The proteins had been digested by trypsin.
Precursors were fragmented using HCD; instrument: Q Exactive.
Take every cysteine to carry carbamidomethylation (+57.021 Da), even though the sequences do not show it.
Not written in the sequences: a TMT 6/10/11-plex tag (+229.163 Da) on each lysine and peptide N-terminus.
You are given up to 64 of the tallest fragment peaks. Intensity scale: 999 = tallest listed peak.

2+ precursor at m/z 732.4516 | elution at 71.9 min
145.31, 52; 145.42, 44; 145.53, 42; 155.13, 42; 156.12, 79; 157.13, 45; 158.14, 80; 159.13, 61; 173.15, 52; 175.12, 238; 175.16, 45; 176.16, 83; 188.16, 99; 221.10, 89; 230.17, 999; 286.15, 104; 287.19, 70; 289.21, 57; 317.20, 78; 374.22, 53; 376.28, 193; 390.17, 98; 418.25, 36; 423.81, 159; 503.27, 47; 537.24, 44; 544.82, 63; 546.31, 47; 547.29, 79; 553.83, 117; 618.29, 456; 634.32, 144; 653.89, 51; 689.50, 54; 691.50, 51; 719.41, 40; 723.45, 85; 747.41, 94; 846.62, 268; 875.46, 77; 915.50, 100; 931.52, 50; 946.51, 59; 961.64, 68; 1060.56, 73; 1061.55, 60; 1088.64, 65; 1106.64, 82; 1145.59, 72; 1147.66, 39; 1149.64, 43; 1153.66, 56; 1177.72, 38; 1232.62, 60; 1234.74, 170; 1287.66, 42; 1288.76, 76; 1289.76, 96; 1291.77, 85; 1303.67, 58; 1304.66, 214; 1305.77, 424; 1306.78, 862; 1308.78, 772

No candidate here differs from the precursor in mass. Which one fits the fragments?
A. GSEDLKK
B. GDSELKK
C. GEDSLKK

Answer: A
The b and y ions that match come to 10 for A, 7 for B and 7 for C.

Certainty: 99%
Interpreted peaks: 230.17 [tag ion], 618.29 [b4], 846.62 [y3], 376.28 [y1], 723.45 [prec-H2O²⁺], 287.19 [b1], 961.64 [y4], 1088.64 [b6], 544.82 [b6²⁺], 374.22 [b2], 503.27 [b3], 1177.72 [y6]